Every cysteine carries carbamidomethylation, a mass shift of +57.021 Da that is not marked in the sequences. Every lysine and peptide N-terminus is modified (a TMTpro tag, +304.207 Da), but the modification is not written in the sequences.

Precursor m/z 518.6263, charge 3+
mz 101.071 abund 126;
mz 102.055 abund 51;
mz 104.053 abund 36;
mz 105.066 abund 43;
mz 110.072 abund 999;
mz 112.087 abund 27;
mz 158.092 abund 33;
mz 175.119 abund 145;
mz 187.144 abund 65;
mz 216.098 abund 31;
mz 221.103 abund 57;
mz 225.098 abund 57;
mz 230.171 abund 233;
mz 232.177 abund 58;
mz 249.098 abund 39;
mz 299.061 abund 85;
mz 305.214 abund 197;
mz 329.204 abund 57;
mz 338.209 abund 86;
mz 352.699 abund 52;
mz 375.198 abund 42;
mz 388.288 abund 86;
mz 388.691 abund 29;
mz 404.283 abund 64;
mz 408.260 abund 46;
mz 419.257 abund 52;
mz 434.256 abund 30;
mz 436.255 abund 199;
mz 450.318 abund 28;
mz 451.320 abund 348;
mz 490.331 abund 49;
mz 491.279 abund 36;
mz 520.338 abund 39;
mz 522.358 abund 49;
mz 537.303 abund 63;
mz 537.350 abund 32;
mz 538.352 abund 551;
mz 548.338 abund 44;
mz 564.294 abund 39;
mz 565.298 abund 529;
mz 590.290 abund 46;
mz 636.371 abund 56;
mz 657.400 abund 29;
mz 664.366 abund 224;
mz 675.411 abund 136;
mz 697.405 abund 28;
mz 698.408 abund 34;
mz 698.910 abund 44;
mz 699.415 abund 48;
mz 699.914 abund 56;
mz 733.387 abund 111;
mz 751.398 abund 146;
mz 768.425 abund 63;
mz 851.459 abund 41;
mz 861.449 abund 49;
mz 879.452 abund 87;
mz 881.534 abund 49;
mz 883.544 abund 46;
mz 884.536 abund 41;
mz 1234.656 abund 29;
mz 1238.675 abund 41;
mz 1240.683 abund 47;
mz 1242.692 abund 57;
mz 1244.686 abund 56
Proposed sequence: MEVSQHSK (near certain)
Calculated monoisotopic mass: 1552.8529 Da
Share of listed intensity explained: 67%
Bond coverage: 7 of 7
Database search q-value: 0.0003
Measured neutral mass: 1552.857 Da
Stretches of unproven order: none
Peak annotations:
101.071,Q immonium
102.055,E immonium
104.053,M immonium
110.072,H immonium
216.098,int. SQ
225.098,int. HS
305.214,whole tag
329.204,y3-H2O^2+
338.209,y3^2+
408.260,a1
436.255,b1
451.320,y1
520.338,y2-H2O
537.303,a2
538.352,y2
565.298,b2
636.371,a3
657.400,y3-H2O
664.366,b3
675.411,y3
733.387,b4-H2O
751.398,b4
851.459,a5
861.449,b5-H2O
879.452,b5

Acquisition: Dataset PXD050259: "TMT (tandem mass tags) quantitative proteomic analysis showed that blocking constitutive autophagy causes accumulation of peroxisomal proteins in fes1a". Organism: Arabidopsis thaliana. For digestion, trypsin was used. Fragment spectra were generated by HCD and measured on Q Exactive HF.